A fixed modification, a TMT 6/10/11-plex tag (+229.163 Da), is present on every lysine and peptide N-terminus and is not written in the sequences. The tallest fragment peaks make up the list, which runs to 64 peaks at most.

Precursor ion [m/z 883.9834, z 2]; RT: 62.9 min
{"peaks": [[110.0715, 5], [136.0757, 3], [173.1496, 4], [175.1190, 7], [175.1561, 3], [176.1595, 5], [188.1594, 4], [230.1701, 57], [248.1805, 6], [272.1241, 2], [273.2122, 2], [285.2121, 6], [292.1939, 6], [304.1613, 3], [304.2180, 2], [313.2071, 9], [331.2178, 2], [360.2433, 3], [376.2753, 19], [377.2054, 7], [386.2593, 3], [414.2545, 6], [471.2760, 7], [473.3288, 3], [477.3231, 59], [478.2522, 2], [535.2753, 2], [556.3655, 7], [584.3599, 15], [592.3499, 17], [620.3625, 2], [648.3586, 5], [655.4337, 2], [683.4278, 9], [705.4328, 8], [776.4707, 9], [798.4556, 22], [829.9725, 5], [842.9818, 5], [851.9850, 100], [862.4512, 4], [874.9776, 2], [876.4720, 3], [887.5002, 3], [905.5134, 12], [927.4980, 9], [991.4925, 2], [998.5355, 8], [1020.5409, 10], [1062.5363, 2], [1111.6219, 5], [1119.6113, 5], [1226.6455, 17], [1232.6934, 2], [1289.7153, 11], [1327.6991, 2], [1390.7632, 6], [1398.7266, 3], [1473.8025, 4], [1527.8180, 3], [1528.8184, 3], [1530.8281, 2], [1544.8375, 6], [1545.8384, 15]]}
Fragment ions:
376.28 → y1+
477.32 → y2+
592.35 → y3+
705.43 → y4+
776.47 → y5+
905.51 → y6+
1020.54 → y7+
1119.61 → y8+
1232.69 → y9+
1289.72 → y10+
1390.76 → y11+
377.21 → b1+
478.25 → b2+
535.28 → b3+
648.36 → b4+
862.45 → b6+
991.49 → b7+
1062.54 → b8+
887.50 → y6-H2O+
414.25 → b2-CH4SO+
471.28 → b3-CH4SO+
584.36 → b4-CH4SO+
683.43 → b5-CH4SO+
798.46 → b6-CH4SO+
927.50 → b7-CH4SO+
998.54 → b8-CH4SO+
1111.62 → b9-CH4SO+
1226.65 → b10-CH4SO+
1327.70 → b11-CH4SO+
620.36 → a4+
851.99 → precursor-CH4SO++
874.98 → precursor-H2O++
230.17 → cleaved tag
Proposed peptide: M[+15.9949]TGLVDEAIDTK
Estimated probability: 99%
Elemental formula: C70[13C]8H133N15[15N]2O26S
Calculated monoisotopic mass: 1765.9537 Da
Source protein: Vinculin (VCL, A0A9L0RX02)
Residues: 927-938
Order taken from the database: none

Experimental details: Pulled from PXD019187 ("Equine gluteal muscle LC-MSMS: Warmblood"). This one is from Equus caballus. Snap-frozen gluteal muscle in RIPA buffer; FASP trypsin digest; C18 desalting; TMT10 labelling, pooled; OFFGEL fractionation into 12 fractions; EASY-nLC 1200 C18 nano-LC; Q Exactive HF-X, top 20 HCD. Experimental condition: strain: Warmblood; material: gluteus medius muscle; mixed groups: myofibrillar myopathy and control horses in one TMT10 set; extract: RIPA buffer protein extract, tryptic peptides. The proteins had been digested by trypsin.